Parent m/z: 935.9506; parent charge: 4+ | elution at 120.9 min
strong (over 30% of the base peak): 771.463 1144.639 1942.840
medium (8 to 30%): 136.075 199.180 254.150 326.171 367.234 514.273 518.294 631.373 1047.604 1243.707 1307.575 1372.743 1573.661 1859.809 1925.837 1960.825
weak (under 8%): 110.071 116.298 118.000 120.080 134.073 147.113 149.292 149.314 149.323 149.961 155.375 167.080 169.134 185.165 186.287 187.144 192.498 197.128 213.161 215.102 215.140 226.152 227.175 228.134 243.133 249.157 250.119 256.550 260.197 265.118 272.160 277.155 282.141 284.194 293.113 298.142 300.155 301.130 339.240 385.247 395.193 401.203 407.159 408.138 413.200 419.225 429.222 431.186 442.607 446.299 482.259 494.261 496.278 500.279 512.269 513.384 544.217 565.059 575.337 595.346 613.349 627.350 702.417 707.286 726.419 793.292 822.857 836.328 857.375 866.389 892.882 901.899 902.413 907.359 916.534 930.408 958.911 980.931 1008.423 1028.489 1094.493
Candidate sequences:
1. NEYHYEATWLHEASAGTLNYEDVLYPVESVLK (0.99)
Elemental formula: C171H246N40O55 | Monoisotopic mass: 3739.7682 Da | Matched intensity: 55% | Bonds covered: 20 of 31 | Species: Staphylococcus aureus | Observed mass: 3739.773 Da | Stretches of unproven order: N1-Y3, W9-L10, H11-E12, L18-N19, Y20-V23, L24-Y25, P26-V27, S29-V30
Annotated peaks: 1942.840 -> b17-H2O, 771.463 -> y7, 136.075 -> imm(Y), 1047.604 -> y9, 1307.575 -> b10, 1573.661 -> b12, 1859.809 -> b16, 1372.743 -> y12-H2O, 1960.825 -> b17, 326.171 -> int. PVE, 1243.707 -> y11-H2O, 254.150 -> int. GTL-H2O, 1094.493 -> b19 2+, 822.857 -> b13 2+, 446.299 -> y4, 544.217 -> b4, 110.071 -> imm(H), 980.931 -> b17 2+, 1008.423 -> b8, 707.286 -> b5, 575.337 -> y5, 907.359 -> b7, 407.159 -> b3, 197.128 -> int. PV, 892.882 -> b15-H2O 2+, 857.375 -> b14-H2O 2+, 901.899 -> b15 2+, 836.328 -> b6, 228.134 -> int. LN, 147.113 -> y1, 866.389 -> b14 2+, 301.130 -> int. YH, 215.140 -> y4-NH3 2+, 272.160 -> int. GTL, 512.269 -> int. PVESV, 265.118 -> int. EY-CO, 293.113 -> int. EY, 260.197 -> y2, 169.134 -> int. PV-CO, 215.102 -> int. DV, 185.165 -> int. VL-CO, 213.161 -> int. VL, 277.155 -> int. LY, 930.408 -> b16 2+
Probably mixed in: LIGTIEVPMTLAIVGGGTK, 2+, precursor 935.54. Ions: 227.175 -> b2, 385.247 -> b4, 419.225 -> y5, 518.294 -> y6, 702.417 -> y8, 1144.639 -> y12

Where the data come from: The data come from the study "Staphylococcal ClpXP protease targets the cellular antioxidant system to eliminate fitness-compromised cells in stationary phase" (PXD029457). The sample comes from Staphylococcus aureus. The digest was prepared with trypsin. Instrument = Orbitrap Fusion Lumos.